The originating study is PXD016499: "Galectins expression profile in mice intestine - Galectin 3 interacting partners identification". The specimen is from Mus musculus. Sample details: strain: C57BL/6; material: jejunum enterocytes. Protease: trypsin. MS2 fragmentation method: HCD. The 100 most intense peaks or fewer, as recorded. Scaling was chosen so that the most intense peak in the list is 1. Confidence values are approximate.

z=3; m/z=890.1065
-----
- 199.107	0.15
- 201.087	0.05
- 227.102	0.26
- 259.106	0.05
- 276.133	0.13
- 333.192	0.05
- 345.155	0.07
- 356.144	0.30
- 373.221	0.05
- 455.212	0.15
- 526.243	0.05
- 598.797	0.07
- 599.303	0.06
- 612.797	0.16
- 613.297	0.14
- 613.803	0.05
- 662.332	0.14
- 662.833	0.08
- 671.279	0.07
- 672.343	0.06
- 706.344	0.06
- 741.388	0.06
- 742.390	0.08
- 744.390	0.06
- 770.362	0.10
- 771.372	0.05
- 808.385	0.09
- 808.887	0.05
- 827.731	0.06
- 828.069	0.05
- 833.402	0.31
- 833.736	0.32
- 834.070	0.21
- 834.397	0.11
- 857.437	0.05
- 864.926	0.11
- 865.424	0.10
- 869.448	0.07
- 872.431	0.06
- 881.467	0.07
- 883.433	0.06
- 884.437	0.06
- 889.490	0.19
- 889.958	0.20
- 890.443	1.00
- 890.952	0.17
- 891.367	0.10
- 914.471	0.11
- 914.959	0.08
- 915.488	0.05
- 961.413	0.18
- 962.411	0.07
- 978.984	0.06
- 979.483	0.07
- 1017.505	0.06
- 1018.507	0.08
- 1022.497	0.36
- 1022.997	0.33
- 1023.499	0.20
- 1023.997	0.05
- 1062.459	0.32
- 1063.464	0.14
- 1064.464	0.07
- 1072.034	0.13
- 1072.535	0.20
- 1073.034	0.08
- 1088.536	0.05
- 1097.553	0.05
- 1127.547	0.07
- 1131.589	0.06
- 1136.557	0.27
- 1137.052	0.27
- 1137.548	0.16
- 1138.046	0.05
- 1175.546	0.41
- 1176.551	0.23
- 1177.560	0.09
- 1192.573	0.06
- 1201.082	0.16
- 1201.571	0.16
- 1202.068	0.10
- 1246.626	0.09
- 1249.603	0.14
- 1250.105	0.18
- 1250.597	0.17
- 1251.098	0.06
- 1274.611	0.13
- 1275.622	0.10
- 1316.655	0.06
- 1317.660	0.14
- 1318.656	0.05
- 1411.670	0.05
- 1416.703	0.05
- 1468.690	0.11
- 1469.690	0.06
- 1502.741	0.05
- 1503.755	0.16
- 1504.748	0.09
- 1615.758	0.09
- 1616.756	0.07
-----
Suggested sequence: VAPEEVSEVIFGHVLTAGC(cam)GQN(deam)PTR - 35%; VAPEEVSEVIFGHVLTAGC(cam)GQ(deam)NPTR - 35%
Annotated peaks for the leading candidate:
356.14 internal PEE
373.22 y3
455.21 internal PEEV
526.24 b5
706.34 y13++
808.39 y15++
808.89 y15++ iso1
833.40 y23+++
833.74 y23+++ iso1
834.07 y23+++ iso2
864.93 y16++
865.42 y16++ iso1
914.47 y17++
961.41 y9
962.41 y9 iso1
978.98 y18++
979.48 y18++ iso1
1022.50 y19++
1023.00 y19++ iso1
1023.50 y19++ iso2
1024.00 y19++ iso3
1062.46 y10
1063.46 y10 iso1
1064.46 y10 iso2
1072.03 y20++
1072.54 y20++ iso1
1073.03 y20++ iso2
1127.55 y21-H2O++
1136.56 y21++
1137.05 y21++ iso1
1137.55 y21++ iso2
1138.05 y21++ iso3
1175.55 y11
1176.55 y11 iso1
1177.56 y11 iso2
1192.57 y22-NH3++
1201.08 y22++
1249.60 y23++
1250.11 y23++ iso1
1250.60 y23++ iso2
1251.10 y23++ iso3
1274.61 y12
1275.62 y12 iso1
1411.67 y13
1468.69 y14
1469.69 y14 iso1
1615.76 y15
1616.76 y15 iso1